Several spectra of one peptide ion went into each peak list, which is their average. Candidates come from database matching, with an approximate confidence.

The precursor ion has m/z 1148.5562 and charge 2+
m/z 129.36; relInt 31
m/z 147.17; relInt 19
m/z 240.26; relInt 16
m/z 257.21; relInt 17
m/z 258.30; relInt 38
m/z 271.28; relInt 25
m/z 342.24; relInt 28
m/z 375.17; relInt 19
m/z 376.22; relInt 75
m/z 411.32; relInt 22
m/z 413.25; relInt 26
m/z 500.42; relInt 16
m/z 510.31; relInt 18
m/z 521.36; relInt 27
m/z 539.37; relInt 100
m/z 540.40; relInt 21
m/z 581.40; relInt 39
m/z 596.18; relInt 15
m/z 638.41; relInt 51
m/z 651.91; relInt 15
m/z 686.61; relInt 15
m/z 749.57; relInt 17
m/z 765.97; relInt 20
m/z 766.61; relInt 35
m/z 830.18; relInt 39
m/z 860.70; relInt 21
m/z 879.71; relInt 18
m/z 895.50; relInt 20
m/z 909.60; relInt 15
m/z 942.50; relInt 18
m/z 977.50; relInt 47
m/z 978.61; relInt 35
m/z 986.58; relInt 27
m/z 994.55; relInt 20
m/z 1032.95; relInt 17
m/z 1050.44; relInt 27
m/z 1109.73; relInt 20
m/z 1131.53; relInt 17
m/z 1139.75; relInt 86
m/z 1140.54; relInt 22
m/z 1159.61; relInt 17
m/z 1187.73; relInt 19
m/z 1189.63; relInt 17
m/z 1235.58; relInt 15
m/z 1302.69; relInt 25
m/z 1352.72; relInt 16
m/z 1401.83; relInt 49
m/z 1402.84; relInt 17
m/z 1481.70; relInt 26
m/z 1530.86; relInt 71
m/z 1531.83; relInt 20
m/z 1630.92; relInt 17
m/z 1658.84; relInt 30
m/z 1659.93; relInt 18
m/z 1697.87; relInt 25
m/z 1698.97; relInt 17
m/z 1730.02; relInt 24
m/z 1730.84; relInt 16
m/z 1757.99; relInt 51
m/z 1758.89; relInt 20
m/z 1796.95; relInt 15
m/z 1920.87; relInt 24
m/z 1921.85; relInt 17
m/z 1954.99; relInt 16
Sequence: AAQAASVSEESRDVEQVYTQK
Match probability: 99%
Mods: none
Calculated monoisotopic mass: 2295.0979 Da
Share of listed intensity explained: 72%
Cleavages seen: 16 of 20
Order taken from the database: A1-Q3, S11-R12, T19-Q20
Peak assignments:
147.17,y1
376.22,y3
539.37,y4
638.41,y5
766.61,y6
895.50,y7
994.55,y8
1109.73,y9
1352.72,y11
1481.70,y12
1697.87,y14
1796.95,y15
942.50,y16^2+
1954.99,y17
271.28,b3
342.24,b4
413.25,b5
500.42,b6
686.61,b8
1187.73,b12
1302.69,b13
651.91,b13^2+
1401.83,b14
1530.86,b15
765.97,b15^2+
1658.84,b16
830.18,b16^2+
1757.99,b17
879.71,b17^2+
1920.87,b18
257.21,y2-18
521.36,y4-18
581.40,b7-18
1159.61,a12
1139.75,prec-18^2+
540.40,y4 isotope
1402.84,b14 isotope
1531.83,b15 isotope
1659.93,b16 isotope
1698.97,y14 isotope
1758.89,b17 isotope
1921.85,b18 isotope

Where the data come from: This one is from Zea mays. Fragmentation method: HCD. Fragment masses are of low resolution, good to about 0.5 m/z.